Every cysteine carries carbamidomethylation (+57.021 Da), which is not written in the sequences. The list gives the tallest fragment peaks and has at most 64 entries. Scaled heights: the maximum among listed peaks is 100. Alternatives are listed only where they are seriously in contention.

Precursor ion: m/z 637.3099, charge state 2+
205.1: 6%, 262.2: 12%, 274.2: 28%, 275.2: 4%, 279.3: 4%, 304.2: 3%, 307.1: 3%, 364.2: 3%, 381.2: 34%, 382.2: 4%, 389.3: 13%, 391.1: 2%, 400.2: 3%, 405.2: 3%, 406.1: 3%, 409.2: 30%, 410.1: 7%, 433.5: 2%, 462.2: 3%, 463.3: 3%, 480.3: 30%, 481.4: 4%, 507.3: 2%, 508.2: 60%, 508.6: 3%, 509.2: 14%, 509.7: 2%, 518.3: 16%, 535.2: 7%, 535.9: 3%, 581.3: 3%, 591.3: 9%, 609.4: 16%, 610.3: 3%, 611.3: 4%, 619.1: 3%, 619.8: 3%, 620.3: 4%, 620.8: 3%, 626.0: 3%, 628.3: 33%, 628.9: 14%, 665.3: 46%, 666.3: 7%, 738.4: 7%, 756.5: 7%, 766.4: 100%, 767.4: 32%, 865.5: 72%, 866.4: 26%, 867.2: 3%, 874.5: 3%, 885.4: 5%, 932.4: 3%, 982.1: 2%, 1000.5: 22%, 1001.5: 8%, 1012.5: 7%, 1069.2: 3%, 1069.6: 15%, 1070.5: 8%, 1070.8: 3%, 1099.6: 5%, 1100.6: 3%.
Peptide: GFGFVTFEDVR
Reliability: very strong
Other contenders: none
Modifications: none
Molecular formula: C60H84N14O17
Calculated monoisotopic mass: 1272.6139 Da
Intensity explained: 84%
Bonds covered: 9 of 10
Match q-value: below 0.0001
Protein: RRM domain-containing protein (AB1Y20_005383, A0AB34J6D3)
Organism: Prymnesium parvum
Order not shown by the fragments: G1-F2
Explained peaks:
b2	205.1
b3	262.2
y2	274.2
a4	381.2
y3	389.3
b4-18	391.1
b4	409.2
b4 M+1	410.1
a5	480.3
b5	508.2
y4	518.3
b6-18	591.3
b6	609.4
b6 M+1	610.3
precursor-18^2+	628.3
y5	665.3
y5 M+1	666.3
b7-18	738.4
b7	756.5
y6	766.4
y6 M+1	767.4
y7	865.5
y7 M+1	866.4
b8	885.4
b9	1000.5
b9 M+1	1001.5
y8	1012.5
y9	1069.6
y9 M+1	1070.5
b10	1099.6
b10 M+1	1100.6

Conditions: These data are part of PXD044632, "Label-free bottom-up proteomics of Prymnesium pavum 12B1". Sample source (organism): Prymnesium parvum. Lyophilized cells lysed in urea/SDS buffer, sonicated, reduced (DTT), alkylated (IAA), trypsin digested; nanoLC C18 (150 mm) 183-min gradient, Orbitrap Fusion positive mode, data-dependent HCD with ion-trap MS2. Sample details: strain: 12B1; material: lyophilized cell pellet; extract: tryptic peptides (urea/SDS lysate). Digest: trypsin. Precursors were fragmented using CID; instrument: Orbitrap Fusion. MS2 resolution: low (0.5 m/z tolerance).